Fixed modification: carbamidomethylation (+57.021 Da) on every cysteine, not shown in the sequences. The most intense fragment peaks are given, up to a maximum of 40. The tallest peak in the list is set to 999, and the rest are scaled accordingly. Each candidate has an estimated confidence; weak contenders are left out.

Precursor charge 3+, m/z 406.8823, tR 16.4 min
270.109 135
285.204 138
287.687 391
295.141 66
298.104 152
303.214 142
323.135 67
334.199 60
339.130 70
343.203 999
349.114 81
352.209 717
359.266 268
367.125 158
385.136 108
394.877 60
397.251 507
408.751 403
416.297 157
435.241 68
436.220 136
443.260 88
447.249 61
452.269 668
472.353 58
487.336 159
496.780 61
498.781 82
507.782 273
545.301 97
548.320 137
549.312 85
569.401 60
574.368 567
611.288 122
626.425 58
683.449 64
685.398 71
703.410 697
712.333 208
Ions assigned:
- 303.214: y2 +KR
- 416.297: y3 +L
- 487.336: y4 +A
- 574.368: y5 +S
- 287.687: y5²⁺
- 703.410: y6 +E
- 352.209: y6²⁺
- 408.751: y7²⁺ +I
- 452.269: y8²⁺ +S
- 545.301: y10²⁺ +GE
- 285.204: y2-H2O
- 685.398: y6-H2O
- 343.203: y6-H2O²⁺
- 443.260: y8-H2O²⁺
- 507.782: y9-H2O²⁺
- 298.104: b3-H2O
- 385.136: b4-H2O
Putative peptide: EGESIESALKR (99%)
Modifications: none
Elemental formula: C50H87N15O20
Monoisotopic mass: 1217.6252 Da
Mass error: -0.1 ppm
Intensity explained: 69%
Cleavages seen: 8 of 10
Taxon: Myxococcus xanthus
Probable second peptide in the scan: QGGPILVK (2+, m/z 406.26): y3 359.266, y4 472.353, y5 569.401, y6 626.425, y7 683.449

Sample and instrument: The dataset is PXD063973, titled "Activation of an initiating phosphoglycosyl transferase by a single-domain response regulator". Sample species: Myxococcus xanthus DK 1622. For digestion, trypsin was used. How were the spectra acquired? On Orbitrap Exploris 480, using HCD.